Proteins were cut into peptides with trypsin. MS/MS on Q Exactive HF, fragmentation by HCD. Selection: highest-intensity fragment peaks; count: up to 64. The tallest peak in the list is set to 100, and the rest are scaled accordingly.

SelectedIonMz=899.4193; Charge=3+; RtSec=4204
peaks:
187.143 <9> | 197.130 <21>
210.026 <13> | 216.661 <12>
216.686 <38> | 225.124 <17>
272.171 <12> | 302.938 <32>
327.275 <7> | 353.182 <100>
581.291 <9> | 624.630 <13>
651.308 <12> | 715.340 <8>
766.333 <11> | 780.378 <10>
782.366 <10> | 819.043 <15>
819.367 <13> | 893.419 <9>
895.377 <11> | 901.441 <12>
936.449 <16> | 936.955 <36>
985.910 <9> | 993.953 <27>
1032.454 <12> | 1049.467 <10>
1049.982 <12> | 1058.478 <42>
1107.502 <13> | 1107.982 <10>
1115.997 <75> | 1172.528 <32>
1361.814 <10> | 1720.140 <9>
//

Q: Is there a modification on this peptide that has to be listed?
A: Yes, it carries cyclisation to pyroglutamate on the N-terminus.

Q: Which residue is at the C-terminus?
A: Arginine [R].

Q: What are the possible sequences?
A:
- (-17.03)-QLQLDEDAELERQLHEDEEFAR, probability 0.99

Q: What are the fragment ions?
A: 197.130 -> a2+ | 225.124 -> b2+ | 353.182 -> b3+ | 581.291 -> b5+ | 651.308 -> y5+ | 715.340 -> y11++ | 766.333 -> y6+ | 893.419 -> precursor-H2O+++ | 895.377 -> y7+ | 901.441 -> b15++ | 936.449 -> y15++ | 993.953 -> y16++ | 1032.454 -> y8+ | 1049.467 -> y17-H2O++ | 1049.982 -> y17-NH3++ | 1058.478 -> y17++ | 1107.502 -> y18-NH3++ | 1115.997 -> y18++ | 1172.528 -> y19++

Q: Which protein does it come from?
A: Replication factor C subunit 1 (RFC1, P35251), residues 206 to 227.

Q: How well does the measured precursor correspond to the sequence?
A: The deviation from the calculated m/z of 899.4193 is 0.0 ppm.

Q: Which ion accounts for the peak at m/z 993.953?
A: Ion y16++ is the peak at m/z 993.953: the last 16 residues (DAELERQLHEDEEFAR), charge 2+.